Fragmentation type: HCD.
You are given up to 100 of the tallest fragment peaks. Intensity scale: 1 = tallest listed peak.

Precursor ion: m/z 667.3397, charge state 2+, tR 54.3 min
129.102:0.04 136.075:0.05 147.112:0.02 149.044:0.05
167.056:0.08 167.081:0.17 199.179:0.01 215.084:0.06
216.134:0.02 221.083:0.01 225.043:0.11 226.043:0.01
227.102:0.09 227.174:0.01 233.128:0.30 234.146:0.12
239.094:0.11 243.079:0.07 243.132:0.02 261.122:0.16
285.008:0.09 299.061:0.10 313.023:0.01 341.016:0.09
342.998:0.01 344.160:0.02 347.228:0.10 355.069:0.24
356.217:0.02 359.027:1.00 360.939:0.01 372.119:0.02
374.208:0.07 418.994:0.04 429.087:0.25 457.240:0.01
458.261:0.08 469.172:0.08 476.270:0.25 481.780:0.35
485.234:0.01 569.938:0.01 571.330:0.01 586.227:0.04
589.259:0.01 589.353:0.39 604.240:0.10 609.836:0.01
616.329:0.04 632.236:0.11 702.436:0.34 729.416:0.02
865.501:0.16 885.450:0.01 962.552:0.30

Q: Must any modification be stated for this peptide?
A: Yep: cyclisation to pyroglutamate on the N-terminus.

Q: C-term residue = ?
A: Residue: lysine (K).

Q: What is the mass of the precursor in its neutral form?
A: Taking the proton mass 1.00728 off the m/z and then multiplying by 2 gives 1332.665 Da.

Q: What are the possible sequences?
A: (-17.03)-QMEPYLIELSK
Match confidence: 99%

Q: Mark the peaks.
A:
589.353: y5+
481.780: y8++
702.436: y6+
233.128: int. PY-CO
962.552: y8+
476.270: y4+
865.501: y7+
261.122: int. PY
234.146: y2+
632.236: b5+
604.240: a5+
347.228: y3+
227.102: int. EP
469.172: b4+
458.261: y4-H2O+
374.208: int. PYL
243.079: b2+
215.084: a2+
136.075: Imm-Y
129.102: y1-H2O+
616.329: int. PYLIE
729.416: int. PYLIEL
147.112: y1+
243.132: int. IE
356.217: int. LIE
372.119: b3+
216.134: y2-H2O+
199.179: int. LI-CO
227.174: int. LI

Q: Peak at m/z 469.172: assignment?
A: The peak at m/z 469.172 is assigned to b4+, which represents the first 4 residues (QMEP), charge 1+.

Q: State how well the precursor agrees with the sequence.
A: A theoretical m/z of 667.3390 puts the error at +1.0 ppm.

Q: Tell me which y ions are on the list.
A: y1, y2, y3, y4, y5, y6, y7 and y8.